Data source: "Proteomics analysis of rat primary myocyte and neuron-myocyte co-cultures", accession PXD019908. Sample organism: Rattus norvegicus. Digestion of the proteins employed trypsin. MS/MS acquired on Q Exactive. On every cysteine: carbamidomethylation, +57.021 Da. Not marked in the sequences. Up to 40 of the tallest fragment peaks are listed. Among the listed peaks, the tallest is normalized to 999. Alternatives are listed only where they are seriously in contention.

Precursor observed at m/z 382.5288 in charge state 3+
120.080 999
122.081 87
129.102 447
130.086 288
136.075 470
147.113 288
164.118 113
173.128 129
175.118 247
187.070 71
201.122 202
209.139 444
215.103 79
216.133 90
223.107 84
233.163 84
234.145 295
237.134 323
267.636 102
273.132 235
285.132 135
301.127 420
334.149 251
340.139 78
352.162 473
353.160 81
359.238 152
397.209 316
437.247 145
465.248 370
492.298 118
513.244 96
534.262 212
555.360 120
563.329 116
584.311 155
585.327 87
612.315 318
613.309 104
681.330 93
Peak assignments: 147.113 y1 +K, 234.145 y2 +S, 397.209 y3 +Y, 534.262 y4 +H, 267.636 y4++, 681.330 y5 +F, 237.134 b2 +HV, 352.162 b3 +D, 465.248 b4 +L, 612.315 b5 +F, 129.102 y1-H2O, 130.086 y1-NH3, 216.133 y2-H2O, 334.149 b3-H2O, 209.139 a2, 437.247 a4, 215.103 int. VD, 285.132 int. FH, 301.127 int. HY, 513.244 int. DLFH, 120.080 immonium F, 136.075 immonium Y
Peptide: HVDLFHYSK
Confidence: 0.99
Calculated mass: 1144.5665 Da
Precursor error: -1.7 ppm
Matched intensity: 75%
Bonds covered: 7 of 8
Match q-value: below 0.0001
From protein: Procollagen-lysine,2-oxoglutarate 5-dioxygenase 1 (Plod1, Q63321)
Protein's organism: Rattus norvegicus
Observed mass: 1144.565 Da
Order not fixed by the main ion series: H1-V2